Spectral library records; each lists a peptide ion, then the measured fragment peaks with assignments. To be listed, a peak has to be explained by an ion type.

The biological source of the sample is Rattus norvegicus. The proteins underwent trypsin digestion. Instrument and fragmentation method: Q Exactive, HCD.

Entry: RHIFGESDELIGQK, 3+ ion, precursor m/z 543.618
147.113 : 35 (y1), 159.077 : 14 (int GE-CO), 186.087 : 12 (int GQ), 187.071 : 34 (int GE), 203.067 : 15 (int SD)
205.098 : 12 (int FG), 245.078 : 11 (int DE), 258.143 : 13 (y2-NH3), 277.141 : 11 (b2-NH3), 294.167 : 93 (b2)
315.165 : 12 (y3-NH3), 332.193 : 97 (y3), 370.695 : 14 (b6^2), 379.255 : 38 (a3), 407.251 : 100 (b3)
445.276 : 58 (y4), 471.724 : 10 (b8^2), 526.325 : 10 (a4), 554.319 : 35 (b4), 558.361 : 37 (y5)
611.341 : 40 (b5), 687.404 : 24 (y6), 712.387 : 17 (a6), 740.383 : 34 (b6), 802.430 : 32 (y7)
889.460 : 39 (y8), 942.446 : 26 (b8), 1071.480 : 30 (b9), 1075.527 : 29 (y10), 1184.558 : 13 (b10)
Confidence: 0.99